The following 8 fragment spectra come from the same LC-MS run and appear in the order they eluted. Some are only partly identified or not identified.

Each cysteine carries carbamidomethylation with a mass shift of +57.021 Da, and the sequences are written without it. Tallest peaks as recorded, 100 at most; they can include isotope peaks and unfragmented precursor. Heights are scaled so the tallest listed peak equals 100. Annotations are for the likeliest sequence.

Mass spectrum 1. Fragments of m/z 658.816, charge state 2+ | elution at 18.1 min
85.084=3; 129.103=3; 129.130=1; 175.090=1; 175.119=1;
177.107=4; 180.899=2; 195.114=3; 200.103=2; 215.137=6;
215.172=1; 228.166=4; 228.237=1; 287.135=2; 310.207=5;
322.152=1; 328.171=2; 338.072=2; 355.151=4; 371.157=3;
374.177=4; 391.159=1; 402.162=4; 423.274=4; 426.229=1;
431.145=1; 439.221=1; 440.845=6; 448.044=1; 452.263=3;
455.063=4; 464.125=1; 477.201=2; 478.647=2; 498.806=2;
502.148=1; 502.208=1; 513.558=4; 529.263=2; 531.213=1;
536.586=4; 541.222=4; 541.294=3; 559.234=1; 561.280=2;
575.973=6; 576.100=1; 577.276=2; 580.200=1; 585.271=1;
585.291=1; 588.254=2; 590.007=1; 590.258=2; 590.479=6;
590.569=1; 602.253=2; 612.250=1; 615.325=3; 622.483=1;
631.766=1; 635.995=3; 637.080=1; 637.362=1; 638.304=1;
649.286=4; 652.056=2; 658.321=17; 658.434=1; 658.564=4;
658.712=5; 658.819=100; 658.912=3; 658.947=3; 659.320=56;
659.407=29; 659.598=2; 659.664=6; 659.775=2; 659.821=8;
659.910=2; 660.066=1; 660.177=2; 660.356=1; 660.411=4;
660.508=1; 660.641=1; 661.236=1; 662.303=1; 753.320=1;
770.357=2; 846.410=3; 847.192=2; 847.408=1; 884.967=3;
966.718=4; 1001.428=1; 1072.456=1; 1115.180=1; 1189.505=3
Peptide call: unassigned

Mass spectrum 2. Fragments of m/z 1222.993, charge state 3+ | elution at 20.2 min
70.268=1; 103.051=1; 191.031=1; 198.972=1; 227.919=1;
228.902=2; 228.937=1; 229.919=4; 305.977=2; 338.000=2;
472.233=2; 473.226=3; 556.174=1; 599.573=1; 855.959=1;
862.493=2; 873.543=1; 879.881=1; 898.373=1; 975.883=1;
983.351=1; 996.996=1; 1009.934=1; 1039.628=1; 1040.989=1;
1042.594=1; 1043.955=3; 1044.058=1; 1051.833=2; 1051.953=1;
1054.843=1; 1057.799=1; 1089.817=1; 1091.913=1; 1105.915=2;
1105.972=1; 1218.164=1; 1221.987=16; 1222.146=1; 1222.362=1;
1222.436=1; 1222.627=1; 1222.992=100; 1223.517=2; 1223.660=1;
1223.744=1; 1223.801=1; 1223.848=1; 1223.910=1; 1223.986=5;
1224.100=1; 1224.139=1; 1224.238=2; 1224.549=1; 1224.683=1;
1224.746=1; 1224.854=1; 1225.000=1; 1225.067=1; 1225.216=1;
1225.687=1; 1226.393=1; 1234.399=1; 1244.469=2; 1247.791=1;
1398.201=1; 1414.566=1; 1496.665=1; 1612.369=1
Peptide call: not identified

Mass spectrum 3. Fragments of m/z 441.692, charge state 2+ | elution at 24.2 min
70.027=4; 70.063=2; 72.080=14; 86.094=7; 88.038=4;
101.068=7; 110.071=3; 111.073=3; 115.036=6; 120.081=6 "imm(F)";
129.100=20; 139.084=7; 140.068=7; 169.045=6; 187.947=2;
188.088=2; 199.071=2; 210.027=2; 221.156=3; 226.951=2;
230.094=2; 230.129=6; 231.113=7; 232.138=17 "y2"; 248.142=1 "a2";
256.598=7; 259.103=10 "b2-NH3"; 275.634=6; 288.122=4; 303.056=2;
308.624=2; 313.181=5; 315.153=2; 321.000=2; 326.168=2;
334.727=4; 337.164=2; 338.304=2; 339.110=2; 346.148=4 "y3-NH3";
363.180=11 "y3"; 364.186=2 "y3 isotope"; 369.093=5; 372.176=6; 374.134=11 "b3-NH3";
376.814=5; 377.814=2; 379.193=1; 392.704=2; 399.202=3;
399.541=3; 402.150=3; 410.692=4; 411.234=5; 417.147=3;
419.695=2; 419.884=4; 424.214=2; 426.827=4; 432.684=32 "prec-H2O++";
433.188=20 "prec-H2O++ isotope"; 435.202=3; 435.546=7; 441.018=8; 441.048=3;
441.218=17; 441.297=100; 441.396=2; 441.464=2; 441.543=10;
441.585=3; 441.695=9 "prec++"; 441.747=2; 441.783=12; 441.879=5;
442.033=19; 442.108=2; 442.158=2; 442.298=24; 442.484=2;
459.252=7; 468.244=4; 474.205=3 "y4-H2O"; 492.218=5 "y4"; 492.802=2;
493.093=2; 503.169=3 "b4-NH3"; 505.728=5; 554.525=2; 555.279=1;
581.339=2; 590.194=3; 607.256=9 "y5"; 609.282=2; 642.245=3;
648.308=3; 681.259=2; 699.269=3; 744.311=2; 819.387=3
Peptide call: QFDEMGR
Match probability: 60%

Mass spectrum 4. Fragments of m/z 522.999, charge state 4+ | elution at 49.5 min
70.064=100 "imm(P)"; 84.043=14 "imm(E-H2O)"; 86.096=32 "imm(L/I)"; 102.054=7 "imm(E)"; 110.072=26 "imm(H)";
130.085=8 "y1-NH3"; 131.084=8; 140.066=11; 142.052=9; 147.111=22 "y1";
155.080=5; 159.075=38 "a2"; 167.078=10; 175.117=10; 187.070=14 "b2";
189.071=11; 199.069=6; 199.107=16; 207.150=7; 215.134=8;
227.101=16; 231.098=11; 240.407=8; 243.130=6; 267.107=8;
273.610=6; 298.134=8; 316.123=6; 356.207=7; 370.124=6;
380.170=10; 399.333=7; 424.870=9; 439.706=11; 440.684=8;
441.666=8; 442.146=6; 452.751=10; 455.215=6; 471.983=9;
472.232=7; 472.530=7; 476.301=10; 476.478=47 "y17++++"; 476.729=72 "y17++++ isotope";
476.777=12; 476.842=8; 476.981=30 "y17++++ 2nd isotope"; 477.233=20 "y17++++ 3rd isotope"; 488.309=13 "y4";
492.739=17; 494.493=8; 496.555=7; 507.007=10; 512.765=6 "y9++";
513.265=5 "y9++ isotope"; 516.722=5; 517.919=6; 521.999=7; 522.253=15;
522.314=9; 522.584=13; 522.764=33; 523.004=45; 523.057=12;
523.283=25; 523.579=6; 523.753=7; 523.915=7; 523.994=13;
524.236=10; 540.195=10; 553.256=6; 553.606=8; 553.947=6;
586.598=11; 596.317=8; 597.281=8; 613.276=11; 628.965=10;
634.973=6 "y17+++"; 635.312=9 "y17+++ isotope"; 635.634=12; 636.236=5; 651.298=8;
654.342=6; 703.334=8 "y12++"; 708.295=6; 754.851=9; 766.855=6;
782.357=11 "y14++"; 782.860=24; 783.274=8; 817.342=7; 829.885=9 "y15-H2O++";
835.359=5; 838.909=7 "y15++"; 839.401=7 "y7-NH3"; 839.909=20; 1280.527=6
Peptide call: DAPELGTDEHPAACHLLDK
Match probability: 80%

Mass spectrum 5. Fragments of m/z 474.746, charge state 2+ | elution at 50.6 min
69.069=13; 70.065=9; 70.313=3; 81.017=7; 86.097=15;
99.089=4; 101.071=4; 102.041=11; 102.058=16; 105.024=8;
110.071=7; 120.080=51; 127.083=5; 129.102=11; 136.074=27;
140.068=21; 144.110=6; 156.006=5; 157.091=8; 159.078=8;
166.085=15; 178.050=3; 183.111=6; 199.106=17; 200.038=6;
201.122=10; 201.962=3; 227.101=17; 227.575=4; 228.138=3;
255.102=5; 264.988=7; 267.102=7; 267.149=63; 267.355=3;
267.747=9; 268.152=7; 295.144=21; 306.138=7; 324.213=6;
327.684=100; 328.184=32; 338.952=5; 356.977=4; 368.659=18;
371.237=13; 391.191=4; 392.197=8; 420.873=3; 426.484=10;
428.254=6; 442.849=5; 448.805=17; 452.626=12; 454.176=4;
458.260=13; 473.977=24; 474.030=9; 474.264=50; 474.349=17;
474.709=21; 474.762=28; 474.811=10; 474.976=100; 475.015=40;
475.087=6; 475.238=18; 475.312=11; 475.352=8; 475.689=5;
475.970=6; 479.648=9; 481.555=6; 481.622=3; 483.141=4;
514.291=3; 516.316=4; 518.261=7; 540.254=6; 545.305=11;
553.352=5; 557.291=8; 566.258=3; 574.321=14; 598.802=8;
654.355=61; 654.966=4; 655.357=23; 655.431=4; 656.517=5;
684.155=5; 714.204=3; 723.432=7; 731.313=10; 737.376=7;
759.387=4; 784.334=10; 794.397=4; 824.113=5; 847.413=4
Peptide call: no peptide assigned

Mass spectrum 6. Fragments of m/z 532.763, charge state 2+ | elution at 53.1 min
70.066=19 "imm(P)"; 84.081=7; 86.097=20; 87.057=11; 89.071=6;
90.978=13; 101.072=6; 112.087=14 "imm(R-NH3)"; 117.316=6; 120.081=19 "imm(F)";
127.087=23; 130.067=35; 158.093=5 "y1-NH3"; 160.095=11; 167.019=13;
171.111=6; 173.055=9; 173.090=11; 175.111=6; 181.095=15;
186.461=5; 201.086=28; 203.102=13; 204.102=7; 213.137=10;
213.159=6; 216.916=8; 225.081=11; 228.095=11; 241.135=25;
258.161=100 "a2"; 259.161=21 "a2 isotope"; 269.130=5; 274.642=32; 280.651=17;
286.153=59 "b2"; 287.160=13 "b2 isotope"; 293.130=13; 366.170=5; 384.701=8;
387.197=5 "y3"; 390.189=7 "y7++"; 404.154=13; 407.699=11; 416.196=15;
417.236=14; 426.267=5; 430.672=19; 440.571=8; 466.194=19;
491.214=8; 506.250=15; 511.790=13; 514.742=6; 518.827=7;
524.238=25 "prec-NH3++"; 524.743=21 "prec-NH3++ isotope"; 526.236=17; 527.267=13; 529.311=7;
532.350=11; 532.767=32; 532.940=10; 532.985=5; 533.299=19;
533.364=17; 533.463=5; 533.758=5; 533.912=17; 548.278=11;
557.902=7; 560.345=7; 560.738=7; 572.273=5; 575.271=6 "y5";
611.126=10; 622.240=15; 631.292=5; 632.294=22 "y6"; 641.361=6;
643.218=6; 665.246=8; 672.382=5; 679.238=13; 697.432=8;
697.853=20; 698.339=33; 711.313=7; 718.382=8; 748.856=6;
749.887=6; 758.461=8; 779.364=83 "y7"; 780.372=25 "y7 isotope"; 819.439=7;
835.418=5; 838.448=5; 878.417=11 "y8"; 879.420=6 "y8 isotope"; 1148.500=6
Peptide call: WVFGSTPDR
Match probability: 60%

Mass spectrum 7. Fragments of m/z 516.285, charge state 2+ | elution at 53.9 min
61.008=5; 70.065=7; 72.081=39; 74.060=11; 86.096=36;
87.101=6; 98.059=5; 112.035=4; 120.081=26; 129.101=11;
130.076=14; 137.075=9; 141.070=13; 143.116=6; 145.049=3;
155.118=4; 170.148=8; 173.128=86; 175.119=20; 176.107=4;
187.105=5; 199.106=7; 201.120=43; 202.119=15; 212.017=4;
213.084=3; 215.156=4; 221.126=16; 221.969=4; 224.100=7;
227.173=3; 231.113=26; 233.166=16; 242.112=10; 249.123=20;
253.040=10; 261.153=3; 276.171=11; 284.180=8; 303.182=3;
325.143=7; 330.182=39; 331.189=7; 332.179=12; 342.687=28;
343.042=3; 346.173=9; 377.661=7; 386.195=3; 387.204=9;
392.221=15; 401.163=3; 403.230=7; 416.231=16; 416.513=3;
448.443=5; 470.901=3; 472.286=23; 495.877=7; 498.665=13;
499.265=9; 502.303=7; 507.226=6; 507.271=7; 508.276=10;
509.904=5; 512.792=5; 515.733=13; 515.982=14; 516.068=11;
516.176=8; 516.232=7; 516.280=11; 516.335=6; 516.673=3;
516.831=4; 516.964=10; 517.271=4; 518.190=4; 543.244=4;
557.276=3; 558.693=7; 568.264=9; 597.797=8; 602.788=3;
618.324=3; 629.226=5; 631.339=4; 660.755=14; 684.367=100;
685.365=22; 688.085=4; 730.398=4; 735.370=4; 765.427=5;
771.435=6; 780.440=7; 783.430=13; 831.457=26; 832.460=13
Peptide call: no peptide assigned

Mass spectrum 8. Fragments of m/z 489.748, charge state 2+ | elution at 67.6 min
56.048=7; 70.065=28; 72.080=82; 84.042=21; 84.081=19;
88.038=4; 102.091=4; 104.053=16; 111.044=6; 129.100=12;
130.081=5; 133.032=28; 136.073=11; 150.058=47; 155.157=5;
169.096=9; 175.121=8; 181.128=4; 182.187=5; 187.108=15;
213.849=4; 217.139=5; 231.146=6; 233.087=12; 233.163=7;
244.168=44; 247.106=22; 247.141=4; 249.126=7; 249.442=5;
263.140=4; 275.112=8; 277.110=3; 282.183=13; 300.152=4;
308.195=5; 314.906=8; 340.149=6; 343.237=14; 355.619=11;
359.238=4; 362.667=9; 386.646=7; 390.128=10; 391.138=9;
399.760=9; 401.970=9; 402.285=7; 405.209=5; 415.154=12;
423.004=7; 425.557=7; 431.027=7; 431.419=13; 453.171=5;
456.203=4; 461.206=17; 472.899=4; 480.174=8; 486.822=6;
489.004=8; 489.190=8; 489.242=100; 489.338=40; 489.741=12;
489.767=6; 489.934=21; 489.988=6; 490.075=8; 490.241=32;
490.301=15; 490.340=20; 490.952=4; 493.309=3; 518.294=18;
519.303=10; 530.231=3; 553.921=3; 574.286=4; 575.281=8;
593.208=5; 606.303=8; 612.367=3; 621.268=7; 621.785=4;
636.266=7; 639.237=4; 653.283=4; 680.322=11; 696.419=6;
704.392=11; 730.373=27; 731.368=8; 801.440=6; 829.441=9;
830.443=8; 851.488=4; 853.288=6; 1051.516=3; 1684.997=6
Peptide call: unknown

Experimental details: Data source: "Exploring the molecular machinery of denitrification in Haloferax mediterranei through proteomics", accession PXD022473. The sample material stems from Haloferax mediterranei ATCC 33500. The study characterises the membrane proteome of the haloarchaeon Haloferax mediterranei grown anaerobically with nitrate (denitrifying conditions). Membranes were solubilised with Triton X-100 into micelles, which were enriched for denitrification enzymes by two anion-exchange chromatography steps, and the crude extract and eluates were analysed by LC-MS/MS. Experimental condition: strain: R-4 (ATCC 33500); material: membrane fraction (detergent micelles); genotype: wild type; treatment: anaerobic with 50 mM nitrate (denitrifying); time: 6 days anaerobic incubation; medium: 20% salt water with 0.5% yeast extract; extract: Triton X-100 solubilised membrane proteins; method: reversed-phase peptide LC, positive ESI QTOF, Auto MS/MS. Digestion enzyme: trypsin. How were the ions fragmented? By CID.